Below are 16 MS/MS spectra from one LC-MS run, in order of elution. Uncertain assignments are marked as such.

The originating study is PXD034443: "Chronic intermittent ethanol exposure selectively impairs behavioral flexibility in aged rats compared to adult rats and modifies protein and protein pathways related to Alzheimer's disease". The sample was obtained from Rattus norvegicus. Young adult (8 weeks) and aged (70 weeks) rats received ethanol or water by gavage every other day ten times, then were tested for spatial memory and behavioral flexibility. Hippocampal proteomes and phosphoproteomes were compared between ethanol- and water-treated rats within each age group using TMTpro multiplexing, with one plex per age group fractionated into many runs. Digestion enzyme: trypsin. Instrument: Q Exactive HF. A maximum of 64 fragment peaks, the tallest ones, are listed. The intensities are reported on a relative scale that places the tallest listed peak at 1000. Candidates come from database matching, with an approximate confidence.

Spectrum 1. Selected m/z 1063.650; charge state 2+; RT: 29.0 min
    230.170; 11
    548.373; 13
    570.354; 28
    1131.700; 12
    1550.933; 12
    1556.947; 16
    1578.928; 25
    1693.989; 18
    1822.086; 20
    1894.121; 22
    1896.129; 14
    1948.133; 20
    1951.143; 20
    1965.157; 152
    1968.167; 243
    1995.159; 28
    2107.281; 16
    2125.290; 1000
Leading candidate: [TMTpro]-K[TMTpro]EEK[TMTpro]EPK[TMTpro] with a sodium ion in place of a proton (+21.982 Da); the site is not settled (30%)
Fragment ions:
  1578.928 b_5
  548.373 y_2
  1550.933 a_5

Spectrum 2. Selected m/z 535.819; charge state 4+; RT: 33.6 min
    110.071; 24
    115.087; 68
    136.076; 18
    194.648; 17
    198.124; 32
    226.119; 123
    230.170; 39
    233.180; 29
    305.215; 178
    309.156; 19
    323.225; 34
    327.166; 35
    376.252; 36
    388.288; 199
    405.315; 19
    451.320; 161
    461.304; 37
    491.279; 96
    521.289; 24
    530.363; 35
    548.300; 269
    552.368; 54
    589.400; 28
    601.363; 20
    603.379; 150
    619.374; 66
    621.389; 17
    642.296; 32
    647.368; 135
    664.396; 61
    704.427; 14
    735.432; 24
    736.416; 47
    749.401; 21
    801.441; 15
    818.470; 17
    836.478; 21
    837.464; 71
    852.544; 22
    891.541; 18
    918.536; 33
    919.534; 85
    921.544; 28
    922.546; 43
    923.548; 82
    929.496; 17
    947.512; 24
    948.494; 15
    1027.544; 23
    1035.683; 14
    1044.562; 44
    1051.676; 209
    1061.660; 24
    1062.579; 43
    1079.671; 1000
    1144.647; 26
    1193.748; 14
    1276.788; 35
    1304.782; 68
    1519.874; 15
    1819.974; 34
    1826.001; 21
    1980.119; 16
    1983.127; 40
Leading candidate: [TMTpro]-ADGVK[TMTpro]PQTNS[Dehydrated]TK[TMTpro] (80%); or [TMTpro]-ADGVK[TMTpro]PQT[Dehydrated]NSTK[TMTpro] (10%)
Fragment ions under the best match:
  1079.671 b_5
  548.300 b_3
  1051.676 a_5
  305.215 cleaved tag
  451.320 y_1
  603.379 y_3-H2O
  647.368 b_4
  226.119 int(PQ)
  491.279 b_2
  1304.782 b_7
  619.374 a_4
  552.368 y_2
  1044.562 y_7-NH3
  376.252 b_1
  530.363 int(K[TMTpro]P)
  1276.788 a_7
  327.166 int(PQT)
  198.124 int(PQ-CO)
  589.400 int(GVK[TMTpro])
  947.512 y_6-NH3
  1061.660 b_5-H2O
  735.432 y_4
  836.478 y_5
  309.156 int(PQT-H2O)
  818.470 y_5-H2O
  621.389 y_3
  1519.874 b_9
  704.427 int(DGVK[TMTpro])

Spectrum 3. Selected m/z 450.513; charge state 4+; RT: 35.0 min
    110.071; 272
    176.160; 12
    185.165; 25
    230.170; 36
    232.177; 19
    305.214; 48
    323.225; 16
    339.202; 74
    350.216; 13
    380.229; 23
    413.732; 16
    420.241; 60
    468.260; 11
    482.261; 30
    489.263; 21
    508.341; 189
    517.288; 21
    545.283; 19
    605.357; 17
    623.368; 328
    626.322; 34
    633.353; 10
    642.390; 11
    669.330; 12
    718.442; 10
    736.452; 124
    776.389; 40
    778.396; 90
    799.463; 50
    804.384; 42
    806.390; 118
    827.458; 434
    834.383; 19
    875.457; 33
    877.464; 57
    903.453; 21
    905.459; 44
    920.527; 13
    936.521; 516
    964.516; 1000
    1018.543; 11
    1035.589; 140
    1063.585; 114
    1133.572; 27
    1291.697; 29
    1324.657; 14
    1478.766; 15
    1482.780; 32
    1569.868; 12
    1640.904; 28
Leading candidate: [TMTpro]-GGPVHPDVLDGK[TMTpro] (80%)
Fragment ions:
  964.516 b_7
  936.521 a_7
  623.368 y_3
  110.071 imm(H)
  508.341 y_2
  1035.589 a_8
  736.452 y_4
  1063.585 b_8
  305.214 cleaved tag
  1291.697 b_10
  605.357 y_3-H2O
  718.442 y_4-H2O

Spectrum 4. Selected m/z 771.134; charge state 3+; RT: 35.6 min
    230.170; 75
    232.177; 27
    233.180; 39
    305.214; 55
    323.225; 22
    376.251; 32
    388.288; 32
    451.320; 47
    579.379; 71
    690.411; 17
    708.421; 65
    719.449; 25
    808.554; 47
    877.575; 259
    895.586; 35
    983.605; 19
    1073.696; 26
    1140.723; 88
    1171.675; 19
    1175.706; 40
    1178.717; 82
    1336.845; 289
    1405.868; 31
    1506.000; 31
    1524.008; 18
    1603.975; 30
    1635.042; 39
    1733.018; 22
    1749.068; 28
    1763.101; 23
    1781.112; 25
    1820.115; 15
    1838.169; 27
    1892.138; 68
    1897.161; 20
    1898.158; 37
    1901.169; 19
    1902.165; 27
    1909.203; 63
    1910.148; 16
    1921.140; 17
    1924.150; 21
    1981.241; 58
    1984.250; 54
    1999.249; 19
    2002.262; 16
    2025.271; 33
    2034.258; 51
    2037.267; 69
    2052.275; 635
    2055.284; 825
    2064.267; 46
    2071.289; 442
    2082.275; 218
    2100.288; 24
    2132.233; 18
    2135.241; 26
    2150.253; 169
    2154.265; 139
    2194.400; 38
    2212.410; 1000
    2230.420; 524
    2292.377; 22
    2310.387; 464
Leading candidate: [TMTpro]-AK[TMTpro]S[Phospho]PVK[TMTpro]EGAK[TMTpro] (99%)
Mods: a TMTpro tag on the N-terminus, a TMTpro tag on K2, phosphorylation on S3, a TMTpro tag on K6 and a TMTpro tag on K10
Chemical formula: C76[13C]28H180N17[15N]8O29P
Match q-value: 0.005
Fragment ions:
  1336.845 y_7
  877.575 b_3-H3PO4
  1140.723 y_5
  579.379 y_3
  708.421 y_4
  305.214 cleaved tag
  808.554 b_2
  451.320 y_1
  1635.042 b_7-H3PO4
  376.251 b_1
  1405.868 y_8-H3PO4
  1506.000 b_6-H3PO4
  1603.975 b_6
  1838.169 y_9-H3PO4
  1073.696 b_5-H3PO4
  1763.101 b_9-H3PO4
  1733.018 b_7
  1171.675 b_5
  690.411 y_4-H2O

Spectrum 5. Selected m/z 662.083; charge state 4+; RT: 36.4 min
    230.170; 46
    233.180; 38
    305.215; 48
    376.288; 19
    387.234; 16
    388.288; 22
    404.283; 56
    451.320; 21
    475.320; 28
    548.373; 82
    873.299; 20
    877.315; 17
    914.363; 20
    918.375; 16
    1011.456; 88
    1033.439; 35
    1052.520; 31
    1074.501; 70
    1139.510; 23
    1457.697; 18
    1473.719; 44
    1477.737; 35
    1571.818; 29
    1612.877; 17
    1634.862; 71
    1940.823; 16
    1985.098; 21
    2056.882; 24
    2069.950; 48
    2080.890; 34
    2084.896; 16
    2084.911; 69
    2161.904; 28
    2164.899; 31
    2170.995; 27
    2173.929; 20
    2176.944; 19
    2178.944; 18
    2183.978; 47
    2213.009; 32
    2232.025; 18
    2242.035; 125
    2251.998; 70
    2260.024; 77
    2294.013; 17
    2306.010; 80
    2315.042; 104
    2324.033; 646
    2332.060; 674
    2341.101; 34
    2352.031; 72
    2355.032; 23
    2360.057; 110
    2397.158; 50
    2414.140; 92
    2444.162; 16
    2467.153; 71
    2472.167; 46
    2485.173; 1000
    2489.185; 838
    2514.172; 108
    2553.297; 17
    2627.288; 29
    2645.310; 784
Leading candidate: no peptide assigned

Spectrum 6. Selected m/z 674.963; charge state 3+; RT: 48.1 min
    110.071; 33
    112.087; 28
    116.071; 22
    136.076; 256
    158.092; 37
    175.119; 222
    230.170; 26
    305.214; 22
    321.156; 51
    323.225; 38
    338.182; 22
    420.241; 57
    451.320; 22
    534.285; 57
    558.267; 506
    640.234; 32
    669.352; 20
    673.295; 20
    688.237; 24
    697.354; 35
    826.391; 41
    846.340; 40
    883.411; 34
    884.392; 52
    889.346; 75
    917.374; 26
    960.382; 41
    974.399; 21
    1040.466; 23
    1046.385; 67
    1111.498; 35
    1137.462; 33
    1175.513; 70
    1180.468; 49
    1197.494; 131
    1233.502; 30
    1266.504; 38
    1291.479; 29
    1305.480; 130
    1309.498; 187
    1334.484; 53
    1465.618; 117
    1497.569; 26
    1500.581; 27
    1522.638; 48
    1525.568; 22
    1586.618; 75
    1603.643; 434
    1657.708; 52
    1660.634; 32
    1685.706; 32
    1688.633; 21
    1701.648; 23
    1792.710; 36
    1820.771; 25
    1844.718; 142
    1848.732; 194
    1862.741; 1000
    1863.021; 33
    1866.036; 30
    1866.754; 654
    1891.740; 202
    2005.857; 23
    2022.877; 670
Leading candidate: unassigned

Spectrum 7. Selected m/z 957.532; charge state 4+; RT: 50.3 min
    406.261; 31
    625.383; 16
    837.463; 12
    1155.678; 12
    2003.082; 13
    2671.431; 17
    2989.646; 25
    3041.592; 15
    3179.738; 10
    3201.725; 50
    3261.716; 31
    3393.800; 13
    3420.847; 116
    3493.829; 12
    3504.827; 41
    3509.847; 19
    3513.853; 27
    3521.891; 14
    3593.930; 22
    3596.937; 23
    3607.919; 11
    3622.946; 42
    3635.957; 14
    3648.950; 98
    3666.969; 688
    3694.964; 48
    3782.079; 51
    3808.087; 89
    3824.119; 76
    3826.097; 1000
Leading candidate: [TMTpro]-TPALSPQRPLTTQQPQSGTLK[TMTpro]EPDSSK[TMTpro] plus a sodium ion in place of a proton (+21.982 Da), site not determined (40%)
Fragment ions:
  406.261 b_1
  625.383 y_3
  837.463 y_5
  1155.678 b_8

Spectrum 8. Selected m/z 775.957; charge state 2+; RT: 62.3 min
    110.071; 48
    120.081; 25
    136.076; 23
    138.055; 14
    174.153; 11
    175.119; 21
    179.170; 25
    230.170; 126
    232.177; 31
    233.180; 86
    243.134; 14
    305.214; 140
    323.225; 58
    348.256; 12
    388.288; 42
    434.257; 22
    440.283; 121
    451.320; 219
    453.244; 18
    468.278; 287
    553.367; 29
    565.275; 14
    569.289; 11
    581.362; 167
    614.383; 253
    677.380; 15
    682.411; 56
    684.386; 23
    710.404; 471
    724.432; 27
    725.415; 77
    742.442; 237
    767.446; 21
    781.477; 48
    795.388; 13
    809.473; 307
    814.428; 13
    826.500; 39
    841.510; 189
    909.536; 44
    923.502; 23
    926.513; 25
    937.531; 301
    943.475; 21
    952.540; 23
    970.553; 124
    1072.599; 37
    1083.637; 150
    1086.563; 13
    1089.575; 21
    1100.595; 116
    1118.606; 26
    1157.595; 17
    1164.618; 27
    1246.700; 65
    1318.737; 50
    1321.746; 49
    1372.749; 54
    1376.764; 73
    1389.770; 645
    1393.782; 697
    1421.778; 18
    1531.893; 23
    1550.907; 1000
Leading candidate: [TMTpro]-YLEVQYK[TMTpro] (99%)
Mods: a TMTpro tag on the N-terminus and a TMTpro tag on K7
Chemical formula: C61[13C]14H117N11[15N]4O19
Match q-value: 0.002
Fragment ions:
  1550.907 precursor
  710.404 b_3
  809.473 b_4
  937.531 b_5
  468.278 b_1
  614.383 y_2
  742.442 y_3
  451.320 y_1
  841.510 y_4
  581.362 b_2
  1083.637 y_6
  305.214 cleaved tag
  970.553 y_5
  440.283 a_1
  1100.595 b_6
  725.415 y_3-NH3
  682.411 a_3
  781.477 a_4
  909.536 a_5
  1072.599 a_6
  553.367 a_2
  724.432 y_3-H2O
  136.076 imm(Y)
  952.540 y_5-H2O
  767.446 precursor-NH3++
  243.134 int(LE)

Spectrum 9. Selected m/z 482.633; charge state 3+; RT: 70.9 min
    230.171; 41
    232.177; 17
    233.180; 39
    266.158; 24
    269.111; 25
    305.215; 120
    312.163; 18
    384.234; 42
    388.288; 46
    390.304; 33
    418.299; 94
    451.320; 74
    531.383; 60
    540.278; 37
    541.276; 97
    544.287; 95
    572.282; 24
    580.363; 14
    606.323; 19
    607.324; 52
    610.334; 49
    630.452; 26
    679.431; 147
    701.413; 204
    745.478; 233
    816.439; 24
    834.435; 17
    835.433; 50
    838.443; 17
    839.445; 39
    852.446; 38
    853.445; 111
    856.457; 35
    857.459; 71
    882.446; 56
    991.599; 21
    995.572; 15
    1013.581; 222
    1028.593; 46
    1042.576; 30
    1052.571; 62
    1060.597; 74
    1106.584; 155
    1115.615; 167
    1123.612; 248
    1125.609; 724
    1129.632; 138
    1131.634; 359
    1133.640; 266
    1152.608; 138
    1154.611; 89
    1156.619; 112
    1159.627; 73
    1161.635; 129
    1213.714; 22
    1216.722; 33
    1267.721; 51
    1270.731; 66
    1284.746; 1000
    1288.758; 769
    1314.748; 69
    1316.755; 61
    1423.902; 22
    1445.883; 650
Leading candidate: [TMTpro]-ILVDVEK[TMTpro] plus a sodium ion in place of a proton (+21.982 Da), site not determined (40%)
Fragment ions:
  1445.883 precursor
  679.431 y_3
  305.215 cleaved tag
  418.299 b_1
  451.320 y_1
  531.383 b_2
  1028.593 y_6
  390.304 a_1
  630.452 b_3
  816.439 y_4
  995.572 b_6
  580.363 y_2

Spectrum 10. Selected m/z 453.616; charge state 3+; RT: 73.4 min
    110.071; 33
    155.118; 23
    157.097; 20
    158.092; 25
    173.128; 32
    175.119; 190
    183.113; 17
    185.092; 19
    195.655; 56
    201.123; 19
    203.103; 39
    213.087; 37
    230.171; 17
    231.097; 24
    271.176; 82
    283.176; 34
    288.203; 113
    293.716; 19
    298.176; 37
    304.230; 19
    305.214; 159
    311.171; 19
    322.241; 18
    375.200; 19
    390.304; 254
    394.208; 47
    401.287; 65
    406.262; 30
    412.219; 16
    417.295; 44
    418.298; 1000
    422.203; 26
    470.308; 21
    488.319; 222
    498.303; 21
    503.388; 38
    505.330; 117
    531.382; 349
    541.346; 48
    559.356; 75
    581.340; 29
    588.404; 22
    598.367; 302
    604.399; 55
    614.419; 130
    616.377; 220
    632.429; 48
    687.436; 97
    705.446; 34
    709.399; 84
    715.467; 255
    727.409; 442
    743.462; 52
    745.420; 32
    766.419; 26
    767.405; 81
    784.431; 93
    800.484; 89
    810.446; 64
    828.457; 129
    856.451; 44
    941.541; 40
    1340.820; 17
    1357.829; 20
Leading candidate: [TMTpro]-IITE[Dehydrated]GASILR (80%); or [TMTpro]-IIT[Dehydrated]EGASILR (5%)
Fragment ions under the best match:
  418.298 b_1
  727.409 y_7
  531.382 b_2
  598.367 y_6-H2O
  715.467 a_4
  390.304 a_1
  488.319 y_4
  616.377 y_6
  175.119 y_1
  305.214 cleaved tag
  614.419 b_3-H2O
  828.457 y_8
  288.203 y_2
  800.484 b_5
  709.399 y_7-H2O
  271.176 y_2-NH3
  559.356 y_5
  401.287 y_3
  810.446 y_8-H2O
  743.462 b_4
  541.346 y_5-H2O
  632.429 b_3
  941.541 y_9
  503.388 a_2
  213.087 int(TE[Dehydrated])
  173.128 int(SI-CO)
  158.092 y_1-NH3
  470.308 y_4-H2O
  185.092 int(TE[Dehydrated]-CO)
  201.123 int(SI)
  183.113 int(SI-H2O)

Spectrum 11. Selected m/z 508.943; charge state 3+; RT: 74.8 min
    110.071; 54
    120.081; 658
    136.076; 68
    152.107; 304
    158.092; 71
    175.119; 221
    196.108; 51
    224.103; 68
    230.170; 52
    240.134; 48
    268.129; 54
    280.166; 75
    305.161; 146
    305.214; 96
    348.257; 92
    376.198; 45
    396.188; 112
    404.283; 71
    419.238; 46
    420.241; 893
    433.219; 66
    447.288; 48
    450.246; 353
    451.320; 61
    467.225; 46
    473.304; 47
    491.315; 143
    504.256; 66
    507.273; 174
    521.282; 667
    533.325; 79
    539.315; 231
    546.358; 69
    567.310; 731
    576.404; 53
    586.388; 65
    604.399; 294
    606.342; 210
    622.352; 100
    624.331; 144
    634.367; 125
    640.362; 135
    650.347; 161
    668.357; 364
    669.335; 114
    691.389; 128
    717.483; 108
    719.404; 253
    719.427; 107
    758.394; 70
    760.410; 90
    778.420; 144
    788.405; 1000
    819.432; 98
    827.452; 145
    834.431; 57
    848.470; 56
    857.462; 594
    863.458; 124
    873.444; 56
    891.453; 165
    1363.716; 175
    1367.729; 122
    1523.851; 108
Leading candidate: [TMTpro]-DFTPS[Dehydrated]GIAGAFR (65%)
Fragment ions:
  420.241 b_1
  567.310 b_2
  521.282 y_5
  120.081 imm(F)
  857.462 y_9
  668.357 b_3
  450.246 y_4
  539.315 a_2
  175.119 y_1
  891.453 b_6
  650.347 b_3-H2O
  305.161 y_2-NH3
  640.362 a_3
  691.389 y_7
  634.367 y_6
  863.458 a_6
  305.214 cleaved tag
  760.410 y_8
  158.092 y_1-NH3
  224.103 int(PS[Dehydrated]G)
  433.219 y_4-NH3
  504.256 y_5-NH3
  834.431 b_5
  873.444 b_6-H2O
  268.129 int(TPS[Dehydrated])
  240.134 int(S[Dehydrated]GI)
  376.198 y_3-NH3

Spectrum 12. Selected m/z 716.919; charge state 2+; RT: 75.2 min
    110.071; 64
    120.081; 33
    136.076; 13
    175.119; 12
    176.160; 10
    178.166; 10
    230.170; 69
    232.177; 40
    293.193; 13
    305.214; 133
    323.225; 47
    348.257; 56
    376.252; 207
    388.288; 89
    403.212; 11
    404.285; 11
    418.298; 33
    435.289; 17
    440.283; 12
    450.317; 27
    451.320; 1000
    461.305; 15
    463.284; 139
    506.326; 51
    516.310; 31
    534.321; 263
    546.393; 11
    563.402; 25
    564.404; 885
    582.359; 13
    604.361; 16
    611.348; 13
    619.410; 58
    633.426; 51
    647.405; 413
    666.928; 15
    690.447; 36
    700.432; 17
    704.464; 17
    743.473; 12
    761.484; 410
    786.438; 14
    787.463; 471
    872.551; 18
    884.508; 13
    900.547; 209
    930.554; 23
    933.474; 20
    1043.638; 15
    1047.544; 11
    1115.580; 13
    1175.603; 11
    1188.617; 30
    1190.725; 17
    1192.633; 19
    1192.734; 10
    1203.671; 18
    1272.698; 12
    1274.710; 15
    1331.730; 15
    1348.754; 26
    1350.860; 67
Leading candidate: [TMTpro]-ASALAC[Trioxidation]LK[TMTpro] (90%)
Mods: a TMTpro tag on the N-terminus, trioxidation on C6 and a TMTpro tag on K8
Chemical formula: C49[13C]14H111N11[15N]4O19S
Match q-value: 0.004
Fragment ions:
  451.320 y_1
  564.404 y_2
  647.405 b_4
  534.321 b_3
  376.252 b_1
  463.284 b_2
  305.214 cleaved tag
  619.410 a_4
  348.257 a_1
  506.326 a_3
  516.310 b_3-H2O
  700.432 b_5-H2O
  435.289 a_2
  786.438 y_4
  546.393 y_2-H2O

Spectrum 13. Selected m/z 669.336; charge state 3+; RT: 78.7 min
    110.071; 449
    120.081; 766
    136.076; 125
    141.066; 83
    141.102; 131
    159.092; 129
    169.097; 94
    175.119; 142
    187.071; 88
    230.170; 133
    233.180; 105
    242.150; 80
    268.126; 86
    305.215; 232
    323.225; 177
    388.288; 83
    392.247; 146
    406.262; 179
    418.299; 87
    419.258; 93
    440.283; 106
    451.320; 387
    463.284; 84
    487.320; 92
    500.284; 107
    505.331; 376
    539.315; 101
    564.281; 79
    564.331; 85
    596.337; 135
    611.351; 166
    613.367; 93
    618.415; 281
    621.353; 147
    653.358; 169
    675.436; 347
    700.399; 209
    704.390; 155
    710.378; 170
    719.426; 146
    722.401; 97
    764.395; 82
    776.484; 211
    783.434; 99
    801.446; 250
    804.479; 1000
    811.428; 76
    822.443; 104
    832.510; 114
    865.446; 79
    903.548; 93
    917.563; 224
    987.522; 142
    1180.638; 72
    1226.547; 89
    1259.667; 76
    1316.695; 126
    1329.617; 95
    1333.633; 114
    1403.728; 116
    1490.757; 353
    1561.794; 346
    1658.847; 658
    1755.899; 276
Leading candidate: [TMTpro]-SFGGGTGS[Dehydrated]GFTSLLM[Oxidation]ER (60%)
Fragment ions:
  120.081 imm(F)
  801.446 y_7-CH4SO
  305.215 cleaved tag
  700.399 y_6-CH4SO
  710.378 b_5
  653.358 b_4
  392.247 b_1
  175.119 y_1
  596.337 b_3
  500.284 y_4-CH4SO
  539.315 b_2
  783.434 a_6
  613.367 y_5-CH4SO
  764.395 y_6
  865.446 y_7
  564.281 y_4
  811.428 b_6

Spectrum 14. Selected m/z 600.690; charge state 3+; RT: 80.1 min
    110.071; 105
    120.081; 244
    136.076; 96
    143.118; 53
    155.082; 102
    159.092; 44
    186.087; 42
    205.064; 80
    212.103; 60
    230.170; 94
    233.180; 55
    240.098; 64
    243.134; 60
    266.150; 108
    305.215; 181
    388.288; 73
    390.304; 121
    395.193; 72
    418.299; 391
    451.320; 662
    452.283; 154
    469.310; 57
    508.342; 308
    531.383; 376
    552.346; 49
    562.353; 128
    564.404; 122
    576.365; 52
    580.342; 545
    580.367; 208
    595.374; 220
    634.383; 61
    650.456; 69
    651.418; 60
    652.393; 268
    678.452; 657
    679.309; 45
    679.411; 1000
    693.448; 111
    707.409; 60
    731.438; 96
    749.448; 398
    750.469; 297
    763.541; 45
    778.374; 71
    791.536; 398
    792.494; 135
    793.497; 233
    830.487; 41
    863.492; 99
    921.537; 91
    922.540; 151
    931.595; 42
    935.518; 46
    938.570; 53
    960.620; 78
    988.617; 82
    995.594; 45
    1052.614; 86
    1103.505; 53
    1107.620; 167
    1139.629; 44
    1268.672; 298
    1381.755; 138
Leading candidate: [TMTpro]-FQVLEQGLEK[TMTpro] at M+1 (98%)
Mods: a TMTpro tag on the N-terminus and a TMTpro tag on K10
Chemical formula: C70[13C]14H137N15[15N]4O23
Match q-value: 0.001
Fragment ions:
  679.411 b_3
  451.320 y_1
  580.342 b_2
  750.469 y_4
  120.081 imm(F)
  793.497 b_4 isotope
  580.367 y_2
  305.215 cleaved tag
  452.283 b_1
  922.540 b_5 isotope
  792.494 b_4
  562.353 y_2-H2O
  693.448 y_3
  921.537 b_5
  651.418 a_3
  552.346 a_2

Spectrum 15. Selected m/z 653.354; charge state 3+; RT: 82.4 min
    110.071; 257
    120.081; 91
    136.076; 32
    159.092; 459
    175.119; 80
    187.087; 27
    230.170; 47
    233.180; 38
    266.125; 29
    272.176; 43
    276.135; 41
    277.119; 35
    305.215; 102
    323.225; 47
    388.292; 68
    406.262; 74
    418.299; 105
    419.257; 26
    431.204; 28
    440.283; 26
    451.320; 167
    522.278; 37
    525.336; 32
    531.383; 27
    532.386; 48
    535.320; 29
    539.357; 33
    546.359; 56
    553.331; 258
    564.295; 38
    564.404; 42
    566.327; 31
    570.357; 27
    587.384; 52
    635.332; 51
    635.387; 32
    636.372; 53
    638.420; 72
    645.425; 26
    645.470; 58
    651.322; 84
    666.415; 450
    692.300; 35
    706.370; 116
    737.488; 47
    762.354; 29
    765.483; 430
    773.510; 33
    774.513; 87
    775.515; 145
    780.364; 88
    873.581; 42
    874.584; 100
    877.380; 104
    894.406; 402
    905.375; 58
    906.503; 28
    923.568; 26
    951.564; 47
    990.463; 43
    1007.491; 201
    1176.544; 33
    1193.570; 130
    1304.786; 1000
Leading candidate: [TMTpro]-TFLVWINEED[Dehydrated]HLR (70%); or [TMTpro]-TFLVWINEE[Dehydrated]DHLR (10%)
Fragment ions under the best match:
  159.092 imm(W)
  666.415 b_3
  765.483 b_4
  894.406 y_7
  553.331 b_2
  110.071 imm(H)
  1007.491 y_8
  1193.570 y_9
  877.380 y_7-NH3
  305.215 cleaved tag
  120.081 imm(F)
  780.364 y_6
  651.322 y_5
  175.119 y_1
  406.262 b_1
  638.420 a_3
  951.564 b_5
  737.488 a_4
  990.463 y_8-NH3
  522.278 y_4
  1176.544 y_9-NH3
  525.336 a_2
  535.320 b_2-H2O
  762.354 y_6-H2O
  923.568 a_5

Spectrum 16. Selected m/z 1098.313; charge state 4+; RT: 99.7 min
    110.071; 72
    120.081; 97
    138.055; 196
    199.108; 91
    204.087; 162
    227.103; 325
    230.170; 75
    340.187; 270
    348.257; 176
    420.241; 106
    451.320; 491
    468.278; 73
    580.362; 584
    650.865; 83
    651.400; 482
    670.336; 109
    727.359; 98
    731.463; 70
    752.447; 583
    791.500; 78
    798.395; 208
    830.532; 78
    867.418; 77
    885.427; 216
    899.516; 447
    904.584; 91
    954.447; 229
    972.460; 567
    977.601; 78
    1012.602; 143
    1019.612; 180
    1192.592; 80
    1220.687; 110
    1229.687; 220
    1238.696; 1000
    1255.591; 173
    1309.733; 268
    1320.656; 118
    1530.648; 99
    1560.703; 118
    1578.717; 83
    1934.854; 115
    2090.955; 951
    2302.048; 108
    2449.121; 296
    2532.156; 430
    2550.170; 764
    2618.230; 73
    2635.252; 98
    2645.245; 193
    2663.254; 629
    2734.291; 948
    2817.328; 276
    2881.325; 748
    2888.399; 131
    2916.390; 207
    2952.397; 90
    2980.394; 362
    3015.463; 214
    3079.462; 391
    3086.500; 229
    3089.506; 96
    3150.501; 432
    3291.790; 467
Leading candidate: [TMTpro]-DSYGASSPWC[Carbamidomethyl]DYQLRPNFTIAM[Oxidation]VVAPELFTAEK[TMTpro] at M+2 (90%)
Mods: a TMTpro tag on the N-terminus, carbamidomethylation on C10, oxidation on M22 and a TMTpro tag on K33
Chemical formula: C186[13C]14H301N43[15N]4O59S2
Fragment ions:
  1238.696 y_8
  2090.955 b_15
  2734.291 b_21
  2550.170 b_19
  2881.325 b_22
  2663.254 b_20
  580.362 y_2
  752.447 y_4
  972.460 b_7
  451.320 y_1
  651.400 y_3
  899.516 y_5
  3150.501 b_25
  2532.156 b_19-H2O
  3079.462 b_24
  2980.394 b_23
  227.103 int(PE)
  2449.121 b_18
  2817.328 b_22-CH4SO
  340.187 int(PEL)
  1309.733 y_9
  954.447 b_7-H2O
  3086.500 b_25-CH4SO
  885.427 b_6
  3015.463 b_24-CH4SO
  798.395 b_5
  2916.390 b_23-CH4SO
  2645.245 b_20-H2O
  1255.591 b_9
  1012.602 y_6
  1934.854 b_14
  1220.687 y_8-H2O
  670.336 b_3
  2302.048 b_17
  420.241 b_1
  1530.648 b_11
  727.359 b_4
  2635.252 a_20
  120.081 imm(F)
  199.108 int(PE-CO)
  2952.397 a_23
  867.418 b_6-H2O